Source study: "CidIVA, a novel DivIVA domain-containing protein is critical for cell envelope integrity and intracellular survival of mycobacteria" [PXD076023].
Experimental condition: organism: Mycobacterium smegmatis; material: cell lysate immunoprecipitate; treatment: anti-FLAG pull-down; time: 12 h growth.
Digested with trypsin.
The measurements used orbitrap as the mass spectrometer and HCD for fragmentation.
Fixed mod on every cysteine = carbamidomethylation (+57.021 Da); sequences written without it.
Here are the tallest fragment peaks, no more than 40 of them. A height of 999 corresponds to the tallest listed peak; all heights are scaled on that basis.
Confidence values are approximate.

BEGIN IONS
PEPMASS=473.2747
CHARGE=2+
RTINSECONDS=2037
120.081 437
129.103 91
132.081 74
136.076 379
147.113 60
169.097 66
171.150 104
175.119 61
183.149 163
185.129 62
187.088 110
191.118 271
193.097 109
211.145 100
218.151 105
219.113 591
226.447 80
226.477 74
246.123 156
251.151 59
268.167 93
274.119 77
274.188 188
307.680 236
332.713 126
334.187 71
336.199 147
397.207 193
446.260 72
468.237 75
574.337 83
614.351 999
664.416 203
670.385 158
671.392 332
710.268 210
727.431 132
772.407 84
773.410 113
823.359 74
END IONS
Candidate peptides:
1. FAIPAVEAK | 99%
Elemental formula: C45H72N10O12; Precursor mass error: +1.8 ppm; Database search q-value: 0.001; Measured neutral mass: 944.535 Da; Order not shown by the fragments: F1-A2, P4-A5, V6-E7
Assignments: 120.081 immonium F | 129.103 y1-H2O | 147.113 y1 | 169.097 PA internal | 183.149 IP-CO internal | 185.129 AI internal | 191.118 a2 | 211.145 IP internal | 218.151 y2 | 219.113 b2 | 268.167 PAV internal | 307.680 y6 2+ | 397.207 PAVE internal | 446.260 y4 | 614.351 y6 | 727.431 y7